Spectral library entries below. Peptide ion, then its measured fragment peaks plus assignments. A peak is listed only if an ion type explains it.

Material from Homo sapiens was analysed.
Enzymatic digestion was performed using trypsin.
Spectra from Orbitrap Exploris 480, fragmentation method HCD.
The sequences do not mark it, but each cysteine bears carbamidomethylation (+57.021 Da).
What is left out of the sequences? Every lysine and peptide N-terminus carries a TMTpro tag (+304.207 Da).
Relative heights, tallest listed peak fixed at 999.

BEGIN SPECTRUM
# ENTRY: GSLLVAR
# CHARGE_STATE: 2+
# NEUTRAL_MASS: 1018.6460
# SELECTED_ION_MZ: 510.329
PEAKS
112.087 <102> = Imm-R-NH3
158.092 <211> = y_1-NH3
175.119 <999> = y_1
229.129 <168> = y_2-NH3
246.156 <107> = y_2
305.214 <544> = intact tag
328.196 <49> = y_3-NH3
362.234 <50> = b_1
449.266 <131> = b_2
534.354 <63> = a_3
562.351 <552> = b_3
571.388 <50> = y_5
647.436 <69> = a_4
658.419 <66> = y_6
675.434 <716> = b_4
774.503 <234> = b_5
845.534 <73> = b_6
END SPECTRUM
Est. probability: 0.98

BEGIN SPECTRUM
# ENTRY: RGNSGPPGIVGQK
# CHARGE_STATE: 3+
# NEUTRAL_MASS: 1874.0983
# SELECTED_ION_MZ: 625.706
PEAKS
305.214 <757> = intact tag
437.246 <372> = b_6^2+
451.319 <639> = y_1
485.773 <171> = b_7^2+
505.772 <121> = b_8-NH3^2+
514.283 <999> = b_8^2+
550.343 <115> = y_8^2+
570.826 <741> = b_9^2+
579.380 <130> = y_2
620.360 <230> = b_10^2+
636.398 <890> = y_3
735.466 <417> = y_4
759.405 <222> = b_5-NH3
776.430 <224> = b_5
905.570 <149> = y_6
999.565 <107> = a_8
1002.626 <155> = y_7
1010.533 <141> = b_8-NH3
1027.560 <353> = b_8
1112.648 <352> = a_9
1140.640 <117> = b_9
1211.717 <196> = a_10
1239.705 <166> = b_10
1296.724 <167> = b_11
END SPECTRUM
Est. probability: 0.99

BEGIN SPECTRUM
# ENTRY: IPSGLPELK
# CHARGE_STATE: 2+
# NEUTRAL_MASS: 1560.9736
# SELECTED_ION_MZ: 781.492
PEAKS
185.092 <22> = int PS
227.102 <40> = int PE
242.113 <52> = int PSG
305.214 <400> = intact tag
355.197 <55> = int PSGL
390.303 <493> = a_1
418.298 <999> = b_1
451.319 <261> = y_1
564.403 <148> = y_2
574.387 <36> = a_3
581.292 <29> = int PSGLPE
602.383 <22> = b_3
631.408 <99> = a_4
659.403 <83> = b_4
744.492 <59> = a_5
772.487 <192> = b_5
790.498 <728> = y_4
903.583 <39> = y_5
960.605 <68> = y_6
998.583 <35> = b_7
1047.636 <42> = y_7
1111.668 <26> = b_8
1126.679 <33> = y_8-H2O
1144.688 <554> = y_8
END SPECTRUM
Est. probability: 0.99

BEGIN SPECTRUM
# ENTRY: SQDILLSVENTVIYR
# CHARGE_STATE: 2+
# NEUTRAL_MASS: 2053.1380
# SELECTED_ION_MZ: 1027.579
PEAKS
136.075 <735> = Imm-Y
158.092 <202> = y_1-NH3
175.119 <999> = y_1
305.214 <961> = intact tag
392.245 <341> = b_1
520.304 <229> = b_2
635.331 <990> = b_3
651.379 <129> = y_5
748.414 <542> = b_4
765.422 <345> = y_6
861.502 <296> = b_5
894.461 <185> = y_7
974.584 <259> = b_6
1019.070 <182> = prec-NH3^2+
1080.567 <317> = y_9
1193.648 <197> = y_10
1194.656 <289> = y_10 isotope
1306.731 <379> = y_11
1419.818 <325> = y_12
END SPECTRUM
Est. probability: 0.90

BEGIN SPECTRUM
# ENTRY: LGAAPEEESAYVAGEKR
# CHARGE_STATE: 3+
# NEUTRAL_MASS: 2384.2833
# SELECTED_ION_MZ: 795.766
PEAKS
136.075 <190> = Imm-Y
175.119 <380> = y_1
227.102 <124> = int PE
304.213 <141> = y_2^2+
305.214 <381> = intact tag
356.144 <165> = int PEE
390.304 <161> = a_1
418.297 <504> = b_1
475.319 <149> = b_2
485.186 <129> = int PEEE
518.361 <98> = a_3
546.356 <417> = b_3
589.398 <94> = a_4
607.419 <113> = y_2
617.392 <999> = b_4
642.864 <86> = y_9^2+
707.385 <118> = y_10^2+
771.905 <112> = y_11^2+
793.482 <193> = y_4
843.489 <161> = b_6
847.491 <104> = y_5-NH3
864.520 <271> = y_5
884.953 <591> = y_13^2+
920.471 <197> = y_14^2+
963.592 <142> = y_6
972.528 <96> = b_7
984.502 <376> = y_16^2+
1101.572 <81> = b_8
1126.656 <205> = y_7
1197.688 <157> = y_8
1259.636 <122> = b_10
1284.724 <168> = y_9
1413.762 <142> = y_10
1542.802 <126> = y_11
1768.901 <558> = y_13
1839.925 <128> = y_14
END SPECTRUM
Est. probability: 0.99